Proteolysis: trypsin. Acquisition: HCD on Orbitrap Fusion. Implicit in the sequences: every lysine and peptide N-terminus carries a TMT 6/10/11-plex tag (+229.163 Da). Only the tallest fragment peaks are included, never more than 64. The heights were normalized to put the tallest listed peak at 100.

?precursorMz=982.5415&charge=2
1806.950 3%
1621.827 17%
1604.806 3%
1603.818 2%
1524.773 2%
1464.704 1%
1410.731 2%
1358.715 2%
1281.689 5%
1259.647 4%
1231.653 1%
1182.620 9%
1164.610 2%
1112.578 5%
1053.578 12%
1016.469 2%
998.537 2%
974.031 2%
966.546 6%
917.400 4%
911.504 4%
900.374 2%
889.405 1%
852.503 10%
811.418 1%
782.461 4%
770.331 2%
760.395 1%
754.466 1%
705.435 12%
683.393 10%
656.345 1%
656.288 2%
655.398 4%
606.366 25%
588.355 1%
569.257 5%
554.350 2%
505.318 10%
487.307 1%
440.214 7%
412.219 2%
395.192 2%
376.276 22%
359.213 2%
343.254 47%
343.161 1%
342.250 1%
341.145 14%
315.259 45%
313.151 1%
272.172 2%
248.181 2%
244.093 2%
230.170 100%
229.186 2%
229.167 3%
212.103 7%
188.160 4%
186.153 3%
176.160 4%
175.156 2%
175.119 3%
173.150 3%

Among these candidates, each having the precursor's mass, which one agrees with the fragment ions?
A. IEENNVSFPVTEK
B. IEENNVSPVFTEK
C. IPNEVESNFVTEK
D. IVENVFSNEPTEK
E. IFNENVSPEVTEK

C.

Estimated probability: 0.99
Peak annotations: 230.17 is intact tag, 343.25 is b1, 315.26 is a1, 606.37 is y3, 376.28 is y1, 1621.83 is y12, 341.15 is PNE internal, 1053.58 is y7, 705.44 is y4, 852.50 is y5, 505.32 is y2, 683.39 is b4, 1182.62 is y8, 212.10 is PN internal, 440.21 is PNEV internal, 966.55 is y6, 569.26 is PNEVE internal, 1281.69 is y9, 1112.58 is b8, 911.50 is b6, 782.46 is b5, 1259.65 is b9, 655.40 is a4, 1604.81 is y12-17, 1164.61 is y8-18, 554.35 is b3, 974.03 is p-17(2+), 998.54 is b7, 244.09 is NE internal, 1358.72 is b10, 1603.82 is y12-18, 1410.73 is y10, 656.29 is PNEVES internal, 1524.77 is y11, 811.42 is y12(2+), 487.31 is y2-18, 588.36 is y3-18, 343.16 is NEV internal, 754.47 is a5, 1231.65 is a9